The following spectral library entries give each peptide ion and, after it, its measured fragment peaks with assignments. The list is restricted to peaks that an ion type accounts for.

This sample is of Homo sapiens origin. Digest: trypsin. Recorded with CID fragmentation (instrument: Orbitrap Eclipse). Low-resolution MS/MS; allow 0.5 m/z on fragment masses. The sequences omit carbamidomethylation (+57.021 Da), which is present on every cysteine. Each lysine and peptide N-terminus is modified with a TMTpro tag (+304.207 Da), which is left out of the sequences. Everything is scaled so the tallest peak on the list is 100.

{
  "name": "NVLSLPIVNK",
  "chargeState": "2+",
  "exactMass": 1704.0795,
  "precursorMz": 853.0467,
  "ms2": [[419.28,12,"b1"],[451.32,21,"y1"],[490.38,8,"a2"],[518.36,17,"b2"],[548.27,7,"y2-NH3"],[565.35,20,"y2"],[631.41,29,"b3"],[664.49,23,"y3"],[700.56,9,"b4-H2O"],[718.41,31,"b4"],[719.51,7,"b4 iso1"],[777.56,4,"y4"],[803.57,11,"a5"],[813.54,42,"b5-H2O"],[814.65,12,"b5-H2O iso1"],[831.53,63,"b5"],[832.46,23,"b5 iso1"],[843.87,10,"parent-H2O²⁺"],[874.59,100,"y5"],[875.56,16,"y5 iso1"],[987.60,16,"y6"],[988.53,5,"y6 iso1"],[1041.70,16,"b7"],[1074.66,25,"y7"],[1075.81,8,"y7 iso1"],[1140.79,16,"b8"],[1187.74,21,"y8"],[1188.73,9,"y8 iso1"],[1254.77,8,"b9"],[1286.84,7,"y9"]]
}
ID confidence: almost certain, 99%

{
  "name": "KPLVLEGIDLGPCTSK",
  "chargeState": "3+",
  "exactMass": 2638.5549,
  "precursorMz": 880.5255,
  "ms2": [[369.22,3,"b1²⁺"],[448.80,10,"y5²⁺"],[451.25,9,"y1"],[523.97,12,"b4²⁺"],[538.38,11,"y2"],[539.40,3,"y2 iso1"],[580.53,10,"b5²⁺"],[591.36,2,"y8²⁺"],[639.41,9,"y3"],[640.33,3,"y3 iso1"],[645.02,20,"b6²⁺"],[673.55,24,"b7²⁺"],[730.18,45,"b8²⁺"],[737.53,13,"b1"],[738.55,5,"b1 iso1"],[787.65,100,"b9²⁺"],[797.55,3,"y12²⁺"],[799.49,3,"y4"],[844.20,94,"b10²⁺"],[872.61,5,"b11²⁺"],[896.51,35,"y5"],[897.46,15,"y5 iso1"],[953.49,57,"y6"],[954.48,20,"y6 iso1"],[1046.67,3,"b4"],[1066.58,16,"y7"],[1067.54,6,"y7 iso1"],[1095.28,8,"b15²⁺"],[1159.83,3,"b5"],[1181.60,15,"y8"],[1182.62,7,"y8 iso1"],[1288.90,2,"b6"],[1351.74,3,"y10"],[1352.77,3,"y10 iso1"],[1458.96,3,"b8"],[1573.92,3,"b9"],[1574.96,3,"b9 iso1"],[1687.11,3,"b10"],[1744.08,4,"b11"],[1745.06,5,"b11 iso1"]]
}
ID confidence: almost certain, 99%

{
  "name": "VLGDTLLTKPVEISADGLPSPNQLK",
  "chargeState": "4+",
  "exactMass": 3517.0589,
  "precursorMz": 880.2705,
  "ms2": [[451.32,9,"y1"],[452.39,18,"y5²⁺ or b6²⁺"],[544.45,62,"y7²⁺"],[564.39,7,"y2"],[692.53,6,"y3"],[775.62,83,"b9²⁺"],[985.82,10,"b13-H2O²⁺"],[990.57,4,"y6"],[994.90,13,"b13²⁺"],[1087.64,59,"y7"],[1088.63,28,"y7 iso1"],[1216.43,100,"b18²⁺"],[1308.46,16,"y19²⁺ or b20²⁺"]]
}
ID confidence: almost certain, 99%

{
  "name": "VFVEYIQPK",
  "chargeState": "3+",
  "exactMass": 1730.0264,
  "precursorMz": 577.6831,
  "ms2": [[274.65,13,"y2²⁺"],[451.31,20,"y1"],[452.30,6,"y1 iso1"],[471.86,45,"b5²⁺"],[476.84,3,"y5²⁺"],[528.39,100,"b6²⁺"],[541.65,16,"y6²⁺"],[548.38,96,"y2"],[549.34,15,"y2 iso1"],[650.38,2,"b3"],[676.42,15,"y3"],[677.43,2,"y3 iso1"],[779.47,15,"b4"],[780.55,8,"b4 iso1"],[942.50,36,"b5"],[943.49,8,"b5 iso1"],[1055.62,6,"b6"],[1056.66,2,"b6 iso1"],[1183.65,7,"b7"],[1184.62,3,"b7 iso1"]]
}
ID confidence: almost certain, 99%

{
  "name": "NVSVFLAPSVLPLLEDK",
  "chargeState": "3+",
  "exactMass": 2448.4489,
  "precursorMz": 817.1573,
  "ms2": [[451.29,37,"y1"],[510.06,30,"y6²⁺"],[518.49,42,"b2 or b7²⁺"],[566.44,32,"y2"],[567.34,12,"y2 iso1"],[651.12,100,"b10-H2O²⁺"],[659.75,14,"y9²⁺ or b10²⁺"],[695.33,31,"y3"],[704.49,27,"b4"],[705.42,13,"b4 iso1"],[708.26,47,"y10²⁺"],[716.74,97,"b11²⁺"],[743.62,20,"y11²⁺"],[808.51,13,"y4"],[851.47,13,"b5"],[964.73,31,"b6"],[965.64,23,"b6 iso1"],[1018.55,70,"y6"],[1035.58,50,"b7"],[1036.58,42,"b7 iso1"],[1131.68,18,"y7"],[1132.68,21,"b8"],[1431.80,11,"b11"]]
}
ID confidence: almost certain, 99%